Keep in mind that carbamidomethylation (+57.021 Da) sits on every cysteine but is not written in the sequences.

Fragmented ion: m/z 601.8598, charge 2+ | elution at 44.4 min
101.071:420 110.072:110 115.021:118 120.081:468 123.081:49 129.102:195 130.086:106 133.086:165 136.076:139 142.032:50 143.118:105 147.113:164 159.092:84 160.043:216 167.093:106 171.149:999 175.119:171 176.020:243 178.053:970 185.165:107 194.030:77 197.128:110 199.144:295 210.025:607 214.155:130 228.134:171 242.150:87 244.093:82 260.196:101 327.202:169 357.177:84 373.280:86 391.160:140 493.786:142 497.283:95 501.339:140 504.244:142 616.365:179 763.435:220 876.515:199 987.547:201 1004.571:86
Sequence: VVQLFDQLLK (confident, 99%)
Mods: none | Calculated monoisotopic mass: 1201.7071 Da | Precursor error: -1.7 ppm | Intensity explained: 59% | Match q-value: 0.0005 | Observed mass: 1201.705 Da | Stretches of unproven order: none
Fragment assignments: 101.071 = immonium Q; 120.081 = immonium F; 129.102 = y1-H2O; 130.086 = y1-NH3; 147.113 = y1; 171.149 = a2; 199.144 = b2; 214.155 = int. QL-CO; 228.134 = int. VQ; 242.150 = int. QL; 244.093 = int. DQ; 260.196 = y2; 327.202 = b3; 357.177 = int. DQL; 373.280 = y3; 391.160 = int. FDQ; 493.786 = y8-H2O^2; 501.339 = y4; 504.244 = int. QLFD; 616.365 = y5; 763.435 = y6; 876.515 = y7; 987.547 = y8-NH3; 1004.571 = y8

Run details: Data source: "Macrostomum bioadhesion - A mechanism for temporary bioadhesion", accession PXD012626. Organism: Macrostomum lignano. The digestion used trypsin. Instrument and fragmentation method: Q Exactive, HCD.